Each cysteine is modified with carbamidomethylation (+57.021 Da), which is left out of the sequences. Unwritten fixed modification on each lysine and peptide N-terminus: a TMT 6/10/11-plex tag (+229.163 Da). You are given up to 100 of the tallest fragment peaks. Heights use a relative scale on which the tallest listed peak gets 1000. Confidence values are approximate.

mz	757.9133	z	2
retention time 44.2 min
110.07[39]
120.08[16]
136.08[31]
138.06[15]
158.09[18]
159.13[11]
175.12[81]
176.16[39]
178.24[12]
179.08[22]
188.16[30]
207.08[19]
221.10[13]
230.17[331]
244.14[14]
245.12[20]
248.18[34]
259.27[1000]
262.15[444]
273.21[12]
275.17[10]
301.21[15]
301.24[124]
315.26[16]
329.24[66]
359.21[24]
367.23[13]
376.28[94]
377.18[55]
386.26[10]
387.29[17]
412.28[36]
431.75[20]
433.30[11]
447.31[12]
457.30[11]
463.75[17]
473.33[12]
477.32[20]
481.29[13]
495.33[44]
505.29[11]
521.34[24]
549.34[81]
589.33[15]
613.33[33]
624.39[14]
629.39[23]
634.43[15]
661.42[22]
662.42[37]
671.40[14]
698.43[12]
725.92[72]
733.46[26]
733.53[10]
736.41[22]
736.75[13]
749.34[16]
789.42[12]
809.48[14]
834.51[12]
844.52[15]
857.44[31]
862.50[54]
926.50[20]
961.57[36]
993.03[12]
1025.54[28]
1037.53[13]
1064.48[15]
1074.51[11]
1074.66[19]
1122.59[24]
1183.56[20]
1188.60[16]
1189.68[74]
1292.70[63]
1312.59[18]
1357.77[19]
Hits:
* VM(+15.99)HIAEVLN(+0.98)SR, 99%
Mass error: -0.3 ppm; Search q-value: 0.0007; Protein match: Lactate utilization protein A (lutA, O07020); Position in protein: 228-238; Species: Bacillus subtilis; Neutral mass: 1513.812 Da; Order taken from the database: M2-H3, A5-E6, V7-L8
Peaks accounted for: H immonium (110.07) | y1-NH3 (158.09) | y1 (175.12) | tag ion (230.17) | y2-H2O (244.14) | y2-NH3 (245.12) | y2 (262.15) | a1 (301.24) | b1 (329.24) | y3 (377.18) | b2-CH4SO (412.28) | b6++ (463.75) | b3-CH4SO (549.34) | y5 (589.33) | b3 (613.33) | b4-CH4SO (662.42) | p-CH4SO++ (725.92) | b5-CH4SO (733.46) | y7 (789.42) | b6-CH4SO (862.50) | b6 (926.50) | b7-CH4SO (961.57) | b8-CH4SO (1074.66) | y10-CH4SO (1122.59) | b9-CH4SO (1189.68)

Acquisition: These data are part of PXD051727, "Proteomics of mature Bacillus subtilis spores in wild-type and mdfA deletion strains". Species of origin: Bacillus subtilis PY79. Sample conditions: strain: PY79; material: mature spores; extract: high pH reversed-phase peptide fraction; fraction: 3. The protease used was trypsin. Mass spectrometer used: Orbitrap Fusion.